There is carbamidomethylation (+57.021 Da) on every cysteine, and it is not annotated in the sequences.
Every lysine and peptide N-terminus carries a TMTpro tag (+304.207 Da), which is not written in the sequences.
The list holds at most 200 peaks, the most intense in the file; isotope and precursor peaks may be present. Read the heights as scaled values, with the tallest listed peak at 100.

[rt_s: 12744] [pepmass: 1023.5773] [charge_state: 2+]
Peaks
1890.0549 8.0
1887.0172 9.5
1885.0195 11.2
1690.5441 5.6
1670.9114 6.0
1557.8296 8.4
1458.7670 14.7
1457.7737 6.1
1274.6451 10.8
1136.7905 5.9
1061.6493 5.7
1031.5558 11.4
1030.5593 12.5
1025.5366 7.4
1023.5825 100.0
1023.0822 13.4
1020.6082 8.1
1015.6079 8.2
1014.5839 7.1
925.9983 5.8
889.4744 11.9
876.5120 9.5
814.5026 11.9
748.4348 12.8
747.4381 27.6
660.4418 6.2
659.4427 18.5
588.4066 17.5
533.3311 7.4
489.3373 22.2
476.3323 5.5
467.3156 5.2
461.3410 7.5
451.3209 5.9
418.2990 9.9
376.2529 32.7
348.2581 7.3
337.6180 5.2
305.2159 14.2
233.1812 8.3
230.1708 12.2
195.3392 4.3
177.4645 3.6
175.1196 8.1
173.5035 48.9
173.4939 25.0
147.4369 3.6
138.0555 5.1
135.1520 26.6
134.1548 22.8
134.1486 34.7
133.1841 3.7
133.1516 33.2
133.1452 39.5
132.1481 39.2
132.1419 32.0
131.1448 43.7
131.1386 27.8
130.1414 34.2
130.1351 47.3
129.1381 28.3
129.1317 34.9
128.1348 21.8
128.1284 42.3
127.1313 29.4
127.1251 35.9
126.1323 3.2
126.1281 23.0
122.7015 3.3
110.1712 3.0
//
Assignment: AIVAIEN(deam)PADVSVISSR (low, 50%); alternatively AIVAIENPADVSVISSR isolated at M+1 (very low, 35%)
A deamidated peptide is hard to tell from a heavier isotope of the unmodified one.
Marked peaks for the leading candidate: 175.1196 -> y1 +R, 747.4381 -> y7, 1030.5593 -> y10 +PAD, 1458.7670 -> y14, 1557.8296 -> y15 +V, 1670.9114 -> y16 +I, 376.2529 -> b1 +A, 489.3373 -> b2 +I, 588.4066 -> b3 +V, 659.4427 -> b4 +A, 348.2581 -> a1, 461.3410 -> a2, 1014.5839 -> prec-H2O++, 1023.5825 -> prec++, 305.2159 -> whole tag, 126.1281 -> reporter, 126.1323 -> reporter, 127.1251 -> reporter, 127.1313 -> reporter, 128.1284 -> reporter, 128.1348 -> reporter, 129.1317 -> reporter, 129.1381 -> reporter, 130.1351 -> reporter, 130.1414 -> reporter, 131.1386 -> reporter, 131.1448 -> reporter, 132.1419 -> reporter, 132.1481 -> reporter, 133.1452 -> reporter, 133.1516 -> reporter, 134.1486 -> reporter, 134.1548 -> reporter, 135.1520 -> reporter, 660.4418 -> b4 isotope, 748.4348 -> y7 isotope, 1031.5558 -> y10 isotope

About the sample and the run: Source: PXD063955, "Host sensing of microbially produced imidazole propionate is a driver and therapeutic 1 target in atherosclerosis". Sample source (organism): Mus musculus. Protease: trypsin. Instrument and fragmentation method: Orbitrap Fusion, HCD.